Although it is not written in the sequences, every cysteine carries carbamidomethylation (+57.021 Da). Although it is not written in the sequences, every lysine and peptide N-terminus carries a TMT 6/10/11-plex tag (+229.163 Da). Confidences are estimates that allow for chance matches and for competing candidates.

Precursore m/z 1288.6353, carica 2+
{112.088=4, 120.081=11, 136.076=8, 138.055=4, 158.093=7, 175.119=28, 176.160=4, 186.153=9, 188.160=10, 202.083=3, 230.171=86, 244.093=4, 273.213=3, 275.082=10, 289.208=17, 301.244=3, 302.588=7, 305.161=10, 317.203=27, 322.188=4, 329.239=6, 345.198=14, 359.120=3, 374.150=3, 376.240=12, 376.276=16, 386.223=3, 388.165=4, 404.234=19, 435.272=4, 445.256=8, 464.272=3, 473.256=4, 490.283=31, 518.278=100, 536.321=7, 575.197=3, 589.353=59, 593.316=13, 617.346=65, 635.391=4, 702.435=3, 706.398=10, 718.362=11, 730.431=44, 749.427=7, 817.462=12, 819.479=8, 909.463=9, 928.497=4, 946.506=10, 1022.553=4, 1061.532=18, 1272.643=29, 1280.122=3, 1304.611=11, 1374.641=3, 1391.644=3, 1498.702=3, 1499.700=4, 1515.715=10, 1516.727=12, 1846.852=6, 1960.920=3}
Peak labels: 175.119 [y1] | 322.188 [y2] | 435.272 [y3] | 536.321 [y4] | 635.391 [y5] | 749.427 [y6] | 909.463 [y7] | 1022.553 [y8] | 1272.643 [y10] | 1515.715 [y12] | 317.203 [b1] | 404.234 [b2] | 518.278 [b3] | 617.346 [b4] | 730.431 [b5] | 817.462 [b6] | 946.506 [b7] | 1061.532 [b8] | 1304.611 [b10] | 1391.644 [b11] | 158.093 [y1-17] | 305.161 [y2-17] | 1498.702 [y12-17] | 386.223 [b2-18] | 928.497 [b7-18] | 289.208 [a1] | 376.240 [a2] | 490.283 [a3] | 589.353 [a4] | 702.435 [a5] | 1280.122 [prec-17^2] | 202.083 [internal SN] | 244.093 [internal DQ] | 275.082 [internal CN] | 359.120 [internal DQD] | 374.150 [internal CNV] | 388.165 [internal LCN] | 112.088 [imm. R-17] | 120.081 [imm. F] | 136.076 [imm. Y] | 230.171 [tag ion] | 1499.700 [y12-17 13C] | 1516.727 [y12 13C]
Likeliest peptide: SSNVLSEDQDSYLCNVTLFR
Probability: 0.99
Modified residues: only the fixed ones
Molecular formula: C107[13C]4H175N28[15N]O39S
Monoisotopic mass: 2575.2427 Da
Precursor error: +5.2 ppm
Matched intensity: 83%
Backbone bonds with an ion: 18 of 19
Protein: V-type proton ATPase subunit C 1 (Atp6v1c1, Q9Z1G3)
Species: Mus musculus

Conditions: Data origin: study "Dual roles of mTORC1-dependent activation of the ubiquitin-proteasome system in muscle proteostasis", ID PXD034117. Source organism: Mus musculus. The sample: material: skeletal muscle. Enzyme used for proteolysis: trypsin. These spectra were measured on Q Exactive HF.